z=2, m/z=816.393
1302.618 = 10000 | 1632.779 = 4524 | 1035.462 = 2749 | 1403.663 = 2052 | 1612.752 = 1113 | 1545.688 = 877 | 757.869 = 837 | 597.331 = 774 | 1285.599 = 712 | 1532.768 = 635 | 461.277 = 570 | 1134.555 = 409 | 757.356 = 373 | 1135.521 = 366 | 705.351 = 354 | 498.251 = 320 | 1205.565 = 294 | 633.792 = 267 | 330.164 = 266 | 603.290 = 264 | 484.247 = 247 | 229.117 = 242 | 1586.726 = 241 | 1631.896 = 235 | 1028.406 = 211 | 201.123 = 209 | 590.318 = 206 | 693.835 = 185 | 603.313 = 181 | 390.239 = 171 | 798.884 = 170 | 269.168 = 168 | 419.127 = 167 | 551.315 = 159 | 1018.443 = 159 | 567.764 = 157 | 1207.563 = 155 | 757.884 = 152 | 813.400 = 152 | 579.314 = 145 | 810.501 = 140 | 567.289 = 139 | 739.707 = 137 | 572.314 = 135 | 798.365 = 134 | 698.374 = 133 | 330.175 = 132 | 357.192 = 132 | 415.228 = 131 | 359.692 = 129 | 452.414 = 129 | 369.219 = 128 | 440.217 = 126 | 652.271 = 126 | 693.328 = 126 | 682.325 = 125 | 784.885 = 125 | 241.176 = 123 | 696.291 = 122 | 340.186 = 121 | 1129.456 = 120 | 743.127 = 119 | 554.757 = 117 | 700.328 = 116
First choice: DLTPAVTDNDEADKK
How sure: firm, 99%
Alternatives: none
Formula: C67H110N18O29
Explained intensity: 59%
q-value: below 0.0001
Species: Homo sapiens
Neutral mass: 1630.771 Da
Residues whose order the peaks leave open: D1-L2, D13-K15
Assigned peaks: 201.123 a2; 229.117 b2; 330.164 b3; 390.239 y3; 461.277 y4; 498.251 b5; 567.764 y10++; 572.314 y5-H2O; 579.314 b6-H2O; 590.318 y5; 597.331 b6; 603.290 y11++; 693.328 y13-H2O++; 693.835 y13-NH3++; 698.374 b7; 705.351 y6; 813.400 b8; 1018.443 y9-NH3; 1035.462 y9; 1205.565 y11; 1285.599 y12-NH3; 1302.618 y12; 1403.663 y13

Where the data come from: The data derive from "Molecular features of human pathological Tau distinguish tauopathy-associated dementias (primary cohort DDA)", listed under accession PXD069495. Biological source: Homo sapiens. Experimental condition: material: cerebral cortex; clinical group: Alzheimer disease; extract: sarkosyl-insoluble fraction. The protease used was trypsin. Spectrometer: timsTOF Pro.